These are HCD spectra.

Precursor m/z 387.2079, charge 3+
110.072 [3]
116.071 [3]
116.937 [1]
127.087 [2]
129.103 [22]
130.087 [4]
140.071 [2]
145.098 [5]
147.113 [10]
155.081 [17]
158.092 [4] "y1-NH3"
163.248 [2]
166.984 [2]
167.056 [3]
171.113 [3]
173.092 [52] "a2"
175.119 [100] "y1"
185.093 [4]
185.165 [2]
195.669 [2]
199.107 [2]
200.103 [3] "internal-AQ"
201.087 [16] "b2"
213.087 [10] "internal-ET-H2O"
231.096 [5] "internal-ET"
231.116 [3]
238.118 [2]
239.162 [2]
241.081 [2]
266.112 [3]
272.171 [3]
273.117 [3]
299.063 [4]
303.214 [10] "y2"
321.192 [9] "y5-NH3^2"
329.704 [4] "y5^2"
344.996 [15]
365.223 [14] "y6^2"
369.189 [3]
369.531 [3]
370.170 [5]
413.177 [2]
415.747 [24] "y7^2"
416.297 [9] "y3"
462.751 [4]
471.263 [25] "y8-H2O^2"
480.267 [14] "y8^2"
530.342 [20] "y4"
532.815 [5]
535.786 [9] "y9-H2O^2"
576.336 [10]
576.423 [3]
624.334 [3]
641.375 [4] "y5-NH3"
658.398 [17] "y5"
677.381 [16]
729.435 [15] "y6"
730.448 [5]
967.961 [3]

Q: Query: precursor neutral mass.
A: Applying (m/z − 1.00728) × 3 yields 1158.602 Da.

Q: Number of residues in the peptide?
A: Residues: 10.

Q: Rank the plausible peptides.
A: AEETAQNLKR (confidence 99%)